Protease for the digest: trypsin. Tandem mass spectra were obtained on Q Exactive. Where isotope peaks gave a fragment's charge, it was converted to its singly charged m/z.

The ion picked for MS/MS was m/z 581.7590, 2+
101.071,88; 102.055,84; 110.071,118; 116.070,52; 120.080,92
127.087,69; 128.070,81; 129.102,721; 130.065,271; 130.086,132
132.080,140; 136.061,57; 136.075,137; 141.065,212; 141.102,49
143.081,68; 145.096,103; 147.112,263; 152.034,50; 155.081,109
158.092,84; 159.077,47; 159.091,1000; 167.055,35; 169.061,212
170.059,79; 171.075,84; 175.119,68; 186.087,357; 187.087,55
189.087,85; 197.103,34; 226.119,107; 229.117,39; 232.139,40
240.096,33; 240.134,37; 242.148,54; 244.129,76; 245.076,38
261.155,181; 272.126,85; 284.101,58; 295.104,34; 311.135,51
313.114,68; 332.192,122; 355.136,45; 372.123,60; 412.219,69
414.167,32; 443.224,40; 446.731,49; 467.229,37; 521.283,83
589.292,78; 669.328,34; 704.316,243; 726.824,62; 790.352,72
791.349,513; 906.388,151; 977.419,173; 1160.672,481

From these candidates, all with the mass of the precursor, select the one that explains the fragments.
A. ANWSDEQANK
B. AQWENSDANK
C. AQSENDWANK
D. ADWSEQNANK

A
The b and y ion matches total 8 for A, 3 for B, 3 for C and 3 for D.

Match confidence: 99%
Assigned peaks: 101.071 (imm(Q)) | 102.055 (imm(E)) | 129.102 (y1-H2O) | 130.086 (y1-NH3) | 147.112 (y1) | 158.092 (a2) | 159.091 (imm(W)) | 169.061 (b2-NH3) | 186.087 (b2) | 244.129 (y2-NH3) | 245.076 (int(DE)) | 261.155 (y2) | 332.192 (y3) | 355.136 (b3-NH3) | 443.224 (y4-NH3) | 589.292 (y5) | 704.316 (y6) | 791.349 (y7) | 977.419 (y8)